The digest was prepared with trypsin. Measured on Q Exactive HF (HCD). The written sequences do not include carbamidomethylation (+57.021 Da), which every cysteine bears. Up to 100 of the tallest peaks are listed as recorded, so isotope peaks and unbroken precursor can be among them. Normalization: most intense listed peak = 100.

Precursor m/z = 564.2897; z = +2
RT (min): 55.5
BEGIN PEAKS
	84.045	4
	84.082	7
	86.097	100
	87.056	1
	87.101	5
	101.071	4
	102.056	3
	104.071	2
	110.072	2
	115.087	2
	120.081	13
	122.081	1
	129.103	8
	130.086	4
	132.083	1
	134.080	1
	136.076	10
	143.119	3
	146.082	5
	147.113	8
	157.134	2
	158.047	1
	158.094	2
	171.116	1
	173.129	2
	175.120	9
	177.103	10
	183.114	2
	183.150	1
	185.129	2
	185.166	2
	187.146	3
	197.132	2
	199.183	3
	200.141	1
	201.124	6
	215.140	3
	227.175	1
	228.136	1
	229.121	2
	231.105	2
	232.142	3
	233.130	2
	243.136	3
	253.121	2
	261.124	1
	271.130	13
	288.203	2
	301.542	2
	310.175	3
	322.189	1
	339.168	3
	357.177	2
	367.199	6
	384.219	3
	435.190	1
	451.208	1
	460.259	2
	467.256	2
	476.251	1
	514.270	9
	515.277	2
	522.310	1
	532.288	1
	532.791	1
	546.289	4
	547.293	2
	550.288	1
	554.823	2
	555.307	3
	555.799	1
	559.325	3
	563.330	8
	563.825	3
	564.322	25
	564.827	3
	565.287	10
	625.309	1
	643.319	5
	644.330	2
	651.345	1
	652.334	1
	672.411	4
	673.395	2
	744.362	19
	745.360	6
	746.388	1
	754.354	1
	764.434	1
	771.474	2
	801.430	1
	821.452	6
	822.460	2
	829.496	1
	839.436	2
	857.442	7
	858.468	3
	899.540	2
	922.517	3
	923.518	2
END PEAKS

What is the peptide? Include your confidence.
* (fo)-ELLTEFGYK: good, 85%

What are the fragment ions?
84.05  imm. E-H2O
84.08  imm. K-NH3
86.10  imm. L/I
87.10  imm. L/I iso1
102.06  imm. E
120.08  imm. F
129.10  y1-H2O
130.09  y1-NH3
136.08  imm. Y
147.11  y1
158.05  b1
187.15  LT-CO internal
197.13  LT-H2O internal
199.18  LL-CO internal
215.14  LT internal
227.18  LL internal
243.14  a2
253.12  b2-H2O
271.13  b2
310.18  y2
367.20  y3
384.22  b3
435.19  TEFG internal
467.26  b4-H2O
514.27  y4
515.28  y4 iso1
625.31  y5-H2O
643.32  y5
744.36  y6
745.36  y6 iso1
839.44  y7-H2O
857.44  y7

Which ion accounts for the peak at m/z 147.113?
m/z 147.113 is identified as y1, representing the last residue (K), charge 1+.

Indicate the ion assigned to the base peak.
What appears at m/z 86.097 is imm. L/I, namely the immonium ion of leucine or isoleucine.

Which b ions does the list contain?
b1, b2 and b3.